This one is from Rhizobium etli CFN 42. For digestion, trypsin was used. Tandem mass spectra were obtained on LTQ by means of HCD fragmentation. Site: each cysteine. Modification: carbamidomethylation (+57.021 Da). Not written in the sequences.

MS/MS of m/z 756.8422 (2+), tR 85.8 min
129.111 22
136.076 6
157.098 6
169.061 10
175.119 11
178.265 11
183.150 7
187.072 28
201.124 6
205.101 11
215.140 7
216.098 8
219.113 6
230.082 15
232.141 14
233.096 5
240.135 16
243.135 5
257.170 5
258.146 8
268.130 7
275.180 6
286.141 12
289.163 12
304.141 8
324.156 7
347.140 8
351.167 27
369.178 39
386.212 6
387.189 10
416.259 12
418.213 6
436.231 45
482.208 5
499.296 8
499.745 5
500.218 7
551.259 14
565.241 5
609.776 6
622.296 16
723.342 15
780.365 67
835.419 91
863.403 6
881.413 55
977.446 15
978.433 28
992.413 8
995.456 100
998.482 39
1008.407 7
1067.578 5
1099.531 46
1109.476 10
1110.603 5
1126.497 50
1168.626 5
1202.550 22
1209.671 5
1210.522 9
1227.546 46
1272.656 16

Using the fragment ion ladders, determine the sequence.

The neutral mass of the precursor (m/z 756.8422, 2+) is 1511.670 Da.

From a start of water plus a proton (19.018), the y ions read from the C-terminal end:
y1 175.119: +156.101 = R
y2 232.141: +57.022 = G
y3 289.163: +57.022 = G
y4 436.231: +147.068 = F
y5 551.259: +115.028 = D
y6 622.296: +71.037 = A
y7 723.342: +101.046 = T
y8 780.365: +57.023 = G
y9 881.413: +101.048 = T
y10 995.456: +114.043 = N
y11 1126.497: +131.041 = M
y12 1227.546: +101.049 = T
Final y -> MH+: 285.13 = possibly E + R, or V + W

Stepping through the b ions from the N-terminus, beginning from a proton (1.007):
b? 187.072: +186.065 = possibly W, or A + D, or E + G
b? 286.141: +99.069 = V
b? 387.189: +101.048 = T

Putting the steps together: {186.065}VTMNTGTADFGGR. This is not a full sequence.

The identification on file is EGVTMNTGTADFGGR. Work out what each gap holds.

The gap of 186.065 is EG, calculated 186.064.
Its calculated mass is 1511.667 Da, and the precursor gives 1511.670.

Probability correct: 0.99
Fragment ions: y1 at 175.12; y2 at 232.14; y3 at 289.16; y4 at 436.23; y5 at 551.26; y6 at 622.30; y7 at 723.34; y8 at 780.37; y9 at 881.41; y10 at 995.46; y11 at 1126.50; y12 at 1227.55; b2 at 187.07; b3 at 286.14; b4 at 387.19; y9-H2O at 863.40; y10-H2O at 977.45; y10-NH3 at 978.43; y11-NH3 at 1109.48; y12-NH3 at 1210.52; b2-H2O at 169.06; b3-H2O at 268.13; b4-H2O at 369.18; b5-H2O at 500.22; a3 at 258.15; internal-GV at 157.10; internal-VT at 201.12; internal-TM-CO at 205.10; internal-NT at 216.10; internal-TM at 233.10; internal-TMN at 347.14